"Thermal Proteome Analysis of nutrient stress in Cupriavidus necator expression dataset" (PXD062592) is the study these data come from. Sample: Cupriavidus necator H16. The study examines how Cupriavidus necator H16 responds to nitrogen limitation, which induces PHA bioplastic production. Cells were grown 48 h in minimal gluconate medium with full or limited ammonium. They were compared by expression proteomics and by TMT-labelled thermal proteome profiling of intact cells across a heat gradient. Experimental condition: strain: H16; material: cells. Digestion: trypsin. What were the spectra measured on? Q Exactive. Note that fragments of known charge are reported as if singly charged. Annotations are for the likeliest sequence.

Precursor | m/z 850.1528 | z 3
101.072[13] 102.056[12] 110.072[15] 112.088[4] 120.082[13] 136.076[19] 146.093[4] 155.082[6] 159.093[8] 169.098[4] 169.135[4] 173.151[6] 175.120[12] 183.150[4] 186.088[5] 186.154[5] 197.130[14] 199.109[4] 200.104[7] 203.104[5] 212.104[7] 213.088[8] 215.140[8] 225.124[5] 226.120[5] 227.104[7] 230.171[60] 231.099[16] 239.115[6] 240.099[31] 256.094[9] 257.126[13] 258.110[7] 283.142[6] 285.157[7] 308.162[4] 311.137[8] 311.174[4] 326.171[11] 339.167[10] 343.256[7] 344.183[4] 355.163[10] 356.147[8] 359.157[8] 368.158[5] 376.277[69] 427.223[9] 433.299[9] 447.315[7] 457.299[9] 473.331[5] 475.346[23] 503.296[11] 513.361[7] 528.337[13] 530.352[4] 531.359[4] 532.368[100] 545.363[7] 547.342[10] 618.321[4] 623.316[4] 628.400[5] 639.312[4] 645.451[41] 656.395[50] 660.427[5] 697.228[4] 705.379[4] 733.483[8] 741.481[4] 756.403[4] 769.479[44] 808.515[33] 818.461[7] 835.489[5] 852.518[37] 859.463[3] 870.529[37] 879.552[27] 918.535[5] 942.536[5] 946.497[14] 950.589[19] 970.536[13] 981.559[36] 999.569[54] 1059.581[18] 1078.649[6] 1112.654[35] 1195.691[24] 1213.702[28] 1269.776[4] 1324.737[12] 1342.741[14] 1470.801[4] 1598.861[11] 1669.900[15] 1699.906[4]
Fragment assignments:
376.277	y1 +K[TMT6plex]
475.346	y2 +V
532.368	y3 +G
645.451	y4 +I
808.515	y5 +Y
879.552	y6 +A
950.589	y7 +A
1078.649	y8 +Q
343.256	b1 +[TMT6plex]-L
457.299	b2 +N
528.337	b3 +A
656.395	b4 +Q
769.479	b5 +L
870.529	b6 +T
999.569	b7 +E
1112.654	b8 +L
1213.702	b9 +T
1342.741	b10 +E
1470.801	b11 +Q
1598.861	b12 +Q
1669.900	b13 +A
852.518	b6-H2O
981.559	b7-H2O
1195.691	b9-H2O
1324.737	b10-H2O
628.400	a4
741.481	a5
186.088	NA internal
197.130	LT-H2O internal
200.104	AQ internal
203.104	TE-CO internal
213.088	TE-H2O internal
215.140	LT internal
231.099	TE internal
240.099	EQ-H2O internal
257.126	QQ internal
258.110	EQ internal
326.171	LTE-H2O internal
344.183	LTE internal
359.157	TEQ internal
101.072	imm Q
102.056	imm E
136.076	imm Y
230.171	tag ion
ID: [TMT6plex]-LNAQLTELTEQQAAYIGVK[TMT6plex] (prob. 0.99)
Mods: a TMT 6/10/11-plex tag on the N-terminus and a TMT 6/10/11-plex tag on K19; Molecular formula: C108[13C]8H192N26[15N]2O35; Theoretical neutral mass: 2547.4314 Da; Precursor mass error: +2.0 ppm; Explained intensity: 73%; Backbone bonds with an ion: 18 of 18; Source protein: Adenosylhomocysteinase (ahcY, Q0KF25); Protein's organism: Cupriavidus necator